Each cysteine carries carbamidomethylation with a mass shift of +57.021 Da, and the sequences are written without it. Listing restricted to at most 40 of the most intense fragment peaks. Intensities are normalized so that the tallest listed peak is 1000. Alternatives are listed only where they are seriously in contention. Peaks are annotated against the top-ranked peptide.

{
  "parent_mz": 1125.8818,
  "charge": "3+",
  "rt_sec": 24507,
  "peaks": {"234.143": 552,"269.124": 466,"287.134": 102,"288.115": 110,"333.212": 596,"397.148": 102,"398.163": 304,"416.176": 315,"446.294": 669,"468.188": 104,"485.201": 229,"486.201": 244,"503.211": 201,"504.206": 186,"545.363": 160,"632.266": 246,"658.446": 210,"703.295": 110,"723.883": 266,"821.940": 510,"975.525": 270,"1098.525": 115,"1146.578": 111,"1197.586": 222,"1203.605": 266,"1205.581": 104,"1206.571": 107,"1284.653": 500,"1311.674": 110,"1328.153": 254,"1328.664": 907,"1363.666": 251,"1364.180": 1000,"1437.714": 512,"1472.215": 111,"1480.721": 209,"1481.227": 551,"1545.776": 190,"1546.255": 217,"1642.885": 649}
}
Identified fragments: 234.143 y(2), 269.124 b(4)-18, 287.134 b(4), 288.115 int(SAE), 333.212 y(3), 398.163 b(5)-18, 416.176 b(5), 446.294 y(4), 485.201 b(6)-18, 503.211 b(6), 545.363 y(5), 632.266 b(7)-18, 658.446 y(6), 703.295 b(8)-18, 723.883 y(13)^2, 821.940 y(15)^2, 975.525 y(9), 1205.581 y(11), 1284.653 y(22)^2, 1328.153 y(23)^2, 1363.666 y(24)^2, 1472.215 y(26)-17^2, 1480.721 y(26)^2, 1481.227 y(26)^2 M+1, 1642.885 y(15)
Leading candidate: GASAESFASYNMEQFLPVKLDDSDDLVIVSK
Est. probability: 99%
Formula: C149H231N35O52S
Theoretical neutral mass: 3374.6228 Da
Explained intensity: 64%
Bonds covered: 15 of 30
Observed mass: 3374.624 Da
Order taken from the database: G1-A4, Y10-L16, P17-V18, K19-L20, S23-D25, S30-K31

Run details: Species: Trichoplax sp. H2. Conditions of this sample: material: whole animals. The sample was digested using trypsin. Acquisition details: instrument Q Exactive, fragmentation HCD.